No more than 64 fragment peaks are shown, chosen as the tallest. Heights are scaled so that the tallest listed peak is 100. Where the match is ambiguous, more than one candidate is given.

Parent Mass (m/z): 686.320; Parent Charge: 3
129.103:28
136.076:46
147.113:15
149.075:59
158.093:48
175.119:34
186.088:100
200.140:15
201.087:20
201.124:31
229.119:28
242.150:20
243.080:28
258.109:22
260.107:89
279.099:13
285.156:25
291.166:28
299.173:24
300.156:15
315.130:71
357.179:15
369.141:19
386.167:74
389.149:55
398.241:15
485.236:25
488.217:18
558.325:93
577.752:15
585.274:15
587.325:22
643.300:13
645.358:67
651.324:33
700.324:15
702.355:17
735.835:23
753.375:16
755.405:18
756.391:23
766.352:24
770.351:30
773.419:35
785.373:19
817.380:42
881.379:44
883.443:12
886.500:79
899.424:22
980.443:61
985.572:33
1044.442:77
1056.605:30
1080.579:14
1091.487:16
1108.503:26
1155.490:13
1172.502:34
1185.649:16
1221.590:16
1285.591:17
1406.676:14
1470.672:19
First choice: MQEVVANLQYDDGSGM(+15.99)KR
Reliability: 99%
Molecular formula: C84H137N25O31S2; Calculated monoisotopic mass: 2055.9354 Da; Explained intensity: 47%; Bond coverage: 12 of 17; Protein match: DNA damage-binding protein 1 (DDB1, Q16531); Neutral mass: 2055.938 Da; Stretches of unproven order: M1-Q2, G13-K17
Peak labels: [(136.076, "immonium Y"), (158.093, "y1-NH3"), (175.119, "y1"), (243.080, "b2-NH3"), (260.107, "b2"), (285.156, "int. VAN"), (299.173, "int. ANL"), (357.179, "int. QEV"), (389.149, "b3"), (398.241, "int. VANL"), (488.217, "b4"), (577.752, "y10-H2O^2"), (587.325, "y6-CH4SO"), (643.300, "y11^2"), (651.324, "y6"), (700.324, "y12^2"), (702.355, "y7-CH4SO"), (735.835, "y13^2"), (753.375, "y14-CH4SO^2"), (766.352, "y7"), (785.373, "y14^2"), (817.380, "y8-CH4SO"), (881.379, "y8"), (899.424, "y16^2"), (980.443, "y9-CH4SO"), (1044.442, "y9"), (1108.503, "y10-CH4SO"), (1172.502, "y10"), (1221.590, "y11-CH4SO"), (1285.591, "y11"), (1406.676, "y13-CH4SO"), (1470.672, "y13")]

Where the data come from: Sample species: Homo sapiens. Sample conditions: clinical group: histologically normal; time: adult; material: natural killer cells; extract: SDS-PAGE gel protein fractionation; method: gel fractionation, LTQ Orbitrap Elite; fraction: 07. The digest was prepared with trypsin. The experiment used HCD for fragmentation.